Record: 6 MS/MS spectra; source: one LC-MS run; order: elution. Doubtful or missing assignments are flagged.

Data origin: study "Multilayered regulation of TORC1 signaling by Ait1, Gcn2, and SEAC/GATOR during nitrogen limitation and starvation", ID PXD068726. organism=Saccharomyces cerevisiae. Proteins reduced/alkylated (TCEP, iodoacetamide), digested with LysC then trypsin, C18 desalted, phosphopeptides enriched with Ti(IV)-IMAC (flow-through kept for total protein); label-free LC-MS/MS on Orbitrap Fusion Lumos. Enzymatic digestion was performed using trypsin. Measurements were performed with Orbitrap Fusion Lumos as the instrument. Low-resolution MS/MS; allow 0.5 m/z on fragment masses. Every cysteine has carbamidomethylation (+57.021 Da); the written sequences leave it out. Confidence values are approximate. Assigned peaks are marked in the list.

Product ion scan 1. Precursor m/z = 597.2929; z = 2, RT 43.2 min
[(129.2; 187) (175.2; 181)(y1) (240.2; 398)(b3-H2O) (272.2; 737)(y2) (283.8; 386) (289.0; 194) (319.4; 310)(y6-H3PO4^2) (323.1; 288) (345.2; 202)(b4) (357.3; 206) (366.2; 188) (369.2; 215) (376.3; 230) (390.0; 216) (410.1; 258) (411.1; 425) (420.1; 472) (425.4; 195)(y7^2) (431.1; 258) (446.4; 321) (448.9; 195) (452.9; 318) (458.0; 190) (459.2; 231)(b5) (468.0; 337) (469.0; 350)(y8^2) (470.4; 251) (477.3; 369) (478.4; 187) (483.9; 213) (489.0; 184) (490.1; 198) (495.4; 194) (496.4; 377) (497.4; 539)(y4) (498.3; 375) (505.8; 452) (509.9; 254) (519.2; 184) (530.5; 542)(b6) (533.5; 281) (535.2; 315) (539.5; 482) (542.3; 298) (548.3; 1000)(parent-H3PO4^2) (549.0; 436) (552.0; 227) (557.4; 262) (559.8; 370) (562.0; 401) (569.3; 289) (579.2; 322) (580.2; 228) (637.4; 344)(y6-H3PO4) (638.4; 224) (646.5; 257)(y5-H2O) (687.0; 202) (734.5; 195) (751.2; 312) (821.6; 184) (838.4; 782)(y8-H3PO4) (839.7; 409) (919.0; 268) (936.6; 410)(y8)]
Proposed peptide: GSISNAS(+79.97)PKPR - almost certain
From protein: Rho-type GTPase-activating protein 2 (RGA2, Q06407)
Location: 701-711
Organism: Saccharomyces cerevisiae

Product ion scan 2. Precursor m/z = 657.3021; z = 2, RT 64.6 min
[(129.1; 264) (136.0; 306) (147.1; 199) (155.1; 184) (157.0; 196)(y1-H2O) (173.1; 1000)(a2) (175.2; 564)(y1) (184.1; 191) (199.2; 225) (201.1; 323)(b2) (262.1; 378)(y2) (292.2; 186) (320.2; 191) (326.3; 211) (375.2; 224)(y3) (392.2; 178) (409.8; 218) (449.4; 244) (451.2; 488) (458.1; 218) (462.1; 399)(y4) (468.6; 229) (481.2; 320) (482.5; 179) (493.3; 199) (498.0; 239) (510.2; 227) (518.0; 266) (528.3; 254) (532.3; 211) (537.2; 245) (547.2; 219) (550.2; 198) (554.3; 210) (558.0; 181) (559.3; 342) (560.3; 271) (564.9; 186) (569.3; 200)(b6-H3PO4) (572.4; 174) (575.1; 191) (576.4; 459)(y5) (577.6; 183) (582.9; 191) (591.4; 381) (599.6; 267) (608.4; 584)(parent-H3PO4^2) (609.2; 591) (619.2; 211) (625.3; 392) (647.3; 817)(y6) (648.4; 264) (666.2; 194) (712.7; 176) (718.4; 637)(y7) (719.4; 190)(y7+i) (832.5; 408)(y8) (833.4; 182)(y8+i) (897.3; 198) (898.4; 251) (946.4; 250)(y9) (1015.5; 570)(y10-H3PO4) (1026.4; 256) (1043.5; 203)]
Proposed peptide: TVS(+79.97)NNAANSLSR - highly likely
From protein: Protein VHS2 (VHS2, P40463)
Location: 51-62
Organism: Saccharomyces cerevisiae

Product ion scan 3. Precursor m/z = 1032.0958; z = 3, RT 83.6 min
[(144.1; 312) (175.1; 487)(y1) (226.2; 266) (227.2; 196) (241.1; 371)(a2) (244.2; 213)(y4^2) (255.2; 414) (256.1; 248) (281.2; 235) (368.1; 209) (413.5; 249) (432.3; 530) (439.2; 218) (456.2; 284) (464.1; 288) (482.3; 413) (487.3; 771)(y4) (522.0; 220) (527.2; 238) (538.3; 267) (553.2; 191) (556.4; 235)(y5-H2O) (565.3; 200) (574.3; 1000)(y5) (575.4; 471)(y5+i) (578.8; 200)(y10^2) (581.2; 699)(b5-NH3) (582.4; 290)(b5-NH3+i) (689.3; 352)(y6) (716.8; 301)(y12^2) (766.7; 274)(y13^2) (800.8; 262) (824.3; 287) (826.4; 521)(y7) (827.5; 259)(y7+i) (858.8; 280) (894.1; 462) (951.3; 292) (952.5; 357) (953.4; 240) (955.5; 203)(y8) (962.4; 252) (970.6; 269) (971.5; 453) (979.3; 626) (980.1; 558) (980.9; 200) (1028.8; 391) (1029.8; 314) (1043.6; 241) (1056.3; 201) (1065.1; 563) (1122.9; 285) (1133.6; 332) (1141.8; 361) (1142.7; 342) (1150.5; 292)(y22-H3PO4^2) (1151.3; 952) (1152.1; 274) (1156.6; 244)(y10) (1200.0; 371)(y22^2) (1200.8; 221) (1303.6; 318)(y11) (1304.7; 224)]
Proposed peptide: TS(+79.97)QSNVGDAVGNADS(+79.97)VEFNSEHDSPSKR - about even or TSQS(+79.97)NVGDAVGNADS(+79.97)VEFNSEHDSPSKR - about even or T(+79.97)SQSNVGDAVGNADS(+79.97)VEFNSEHDSPSKR - less likely
From protein: Myo-inositol transporter 1 (ITR1, P30605)
Location: 12-39
Organism: Saccharomyces cerevisiae

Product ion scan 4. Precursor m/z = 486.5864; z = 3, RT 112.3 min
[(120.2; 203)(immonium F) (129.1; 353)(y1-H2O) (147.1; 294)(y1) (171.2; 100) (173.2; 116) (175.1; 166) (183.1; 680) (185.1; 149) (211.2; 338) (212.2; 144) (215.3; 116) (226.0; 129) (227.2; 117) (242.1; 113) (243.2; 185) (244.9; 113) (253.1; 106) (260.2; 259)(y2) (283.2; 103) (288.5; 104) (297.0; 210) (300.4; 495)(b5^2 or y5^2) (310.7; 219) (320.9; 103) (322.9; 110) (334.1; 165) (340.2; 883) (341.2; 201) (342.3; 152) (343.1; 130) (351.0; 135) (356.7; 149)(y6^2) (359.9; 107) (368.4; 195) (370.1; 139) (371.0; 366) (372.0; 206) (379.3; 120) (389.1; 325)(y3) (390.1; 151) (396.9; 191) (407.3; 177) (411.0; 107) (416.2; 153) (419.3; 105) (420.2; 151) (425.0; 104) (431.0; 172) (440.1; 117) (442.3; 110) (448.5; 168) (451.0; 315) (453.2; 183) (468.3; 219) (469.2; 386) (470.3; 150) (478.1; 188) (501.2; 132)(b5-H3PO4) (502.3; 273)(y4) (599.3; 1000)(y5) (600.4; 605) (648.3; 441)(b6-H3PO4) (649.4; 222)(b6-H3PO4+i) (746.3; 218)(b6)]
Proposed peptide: T(+79.97)KSSDFLPIELK - more likely than not or TKSS(+79.97)DFLPIELK - less likely or TKS(+79.97)SDFLPIELK - less likely
From protein: Protein SBE22 (SBE22, P38814)
Location: 457-468
Organism: Saccharomyces cerevisiae

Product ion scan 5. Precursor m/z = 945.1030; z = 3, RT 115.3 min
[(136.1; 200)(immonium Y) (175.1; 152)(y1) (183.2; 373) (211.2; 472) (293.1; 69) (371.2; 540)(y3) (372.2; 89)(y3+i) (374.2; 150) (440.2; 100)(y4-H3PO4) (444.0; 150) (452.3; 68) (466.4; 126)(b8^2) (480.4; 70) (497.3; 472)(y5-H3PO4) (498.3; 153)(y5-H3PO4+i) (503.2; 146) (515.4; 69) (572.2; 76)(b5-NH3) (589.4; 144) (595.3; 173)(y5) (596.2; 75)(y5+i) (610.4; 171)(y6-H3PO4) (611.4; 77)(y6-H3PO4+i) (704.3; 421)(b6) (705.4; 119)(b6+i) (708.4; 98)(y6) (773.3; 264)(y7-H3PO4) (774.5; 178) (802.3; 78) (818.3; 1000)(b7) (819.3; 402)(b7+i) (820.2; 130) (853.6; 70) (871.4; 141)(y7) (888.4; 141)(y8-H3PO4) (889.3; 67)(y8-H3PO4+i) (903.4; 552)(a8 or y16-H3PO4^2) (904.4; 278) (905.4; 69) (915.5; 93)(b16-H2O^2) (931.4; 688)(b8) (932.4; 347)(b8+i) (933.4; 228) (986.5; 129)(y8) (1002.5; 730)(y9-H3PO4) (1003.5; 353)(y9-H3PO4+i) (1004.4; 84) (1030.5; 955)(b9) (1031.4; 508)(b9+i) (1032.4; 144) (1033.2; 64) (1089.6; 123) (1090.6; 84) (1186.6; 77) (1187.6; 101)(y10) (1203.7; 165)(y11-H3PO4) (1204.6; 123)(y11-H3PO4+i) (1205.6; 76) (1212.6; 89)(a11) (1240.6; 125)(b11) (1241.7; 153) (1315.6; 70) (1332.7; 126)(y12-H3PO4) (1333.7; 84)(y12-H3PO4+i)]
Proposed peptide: SRETDDNIVPLYENSNDYIGS(+79.97)PVR - almost certain
From protein: Uncharacterized membrane protein YMR155W (YMR155W, Q03795)
Location: 217-240
Organism: Saccharomyces cerevisiae

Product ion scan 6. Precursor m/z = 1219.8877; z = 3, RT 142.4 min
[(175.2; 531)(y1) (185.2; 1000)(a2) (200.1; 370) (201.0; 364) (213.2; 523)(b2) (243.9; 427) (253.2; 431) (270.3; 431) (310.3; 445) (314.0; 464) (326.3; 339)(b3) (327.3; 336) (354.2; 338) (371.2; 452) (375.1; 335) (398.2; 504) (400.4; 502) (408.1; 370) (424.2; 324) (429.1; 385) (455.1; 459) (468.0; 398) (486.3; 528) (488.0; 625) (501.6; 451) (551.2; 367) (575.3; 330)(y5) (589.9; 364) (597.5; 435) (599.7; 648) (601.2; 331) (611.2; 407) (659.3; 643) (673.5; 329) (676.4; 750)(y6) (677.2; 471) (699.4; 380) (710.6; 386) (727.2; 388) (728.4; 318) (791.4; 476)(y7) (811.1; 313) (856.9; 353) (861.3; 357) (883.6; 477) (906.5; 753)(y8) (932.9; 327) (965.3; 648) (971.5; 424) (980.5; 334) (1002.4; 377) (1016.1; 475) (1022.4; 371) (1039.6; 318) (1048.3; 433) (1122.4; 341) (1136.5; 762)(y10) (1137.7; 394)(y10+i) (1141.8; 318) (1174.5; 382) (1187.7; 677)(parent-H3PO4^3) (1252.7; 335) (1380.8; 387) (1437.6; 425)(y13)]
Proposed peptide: IVIT(+79.97)PSVSDAQSQALAITDDDGEDDDDDTSSILR - less likely or IVITPSVSDAQSQALAIT(+79.97)DDDGEDDDDDTSSILR - less likely or IVITPSVS(+79.97)DAQSQALAITDDDGEDDDDDTSSILR - less likely or IVITPS(+79.97)VSDAQSQALAITDDDGEDDDDDTSSILR - less likely